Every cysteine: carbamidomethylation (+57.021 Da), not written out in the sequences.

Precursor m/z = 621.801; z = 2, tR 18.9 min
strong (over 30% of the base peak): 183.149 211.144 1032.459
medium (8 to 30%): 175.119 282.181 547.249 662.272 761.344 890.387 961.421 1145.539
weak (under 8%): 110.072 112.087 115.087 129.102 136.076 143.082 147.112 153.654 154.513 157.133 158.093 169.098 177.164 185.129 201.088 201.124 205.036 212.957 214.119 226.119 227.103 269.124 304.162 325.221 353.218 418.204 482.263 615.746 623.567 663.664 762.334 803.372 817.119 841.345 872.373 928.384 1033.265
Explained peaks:
a2 183.149
y9 1032.459
b2 211.144
y8 961.421
y7 890.387
b3 282.181
y10 1145.539
y6 761.344
y1 175.119
y4 547.249
y5 662.272
b4 353.218
y3 418.204
b5 482.263
AA internal 143.082
y2 304.162
a4 325.221
AE internal 201.088
IA internal 185.129
y1-NH3 158.093
y7-H2O 872.373
AA-CO internal 115.087
IA-CO internal 157.133
immonium R-NH3 112.087
Proposed peptide: PIAAEVDENER
Conf.: 99%
Could also be: n/a
Theoretical neutral mass: 1241.5888 Da | Explained intensity: 89% | Backbone bonds with an ion: 10 of 10 | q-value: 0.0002

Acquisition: Digestion enzyme: trypsin. Mass spectrometer: Q Exactive HF. Fragmentation method: HCD.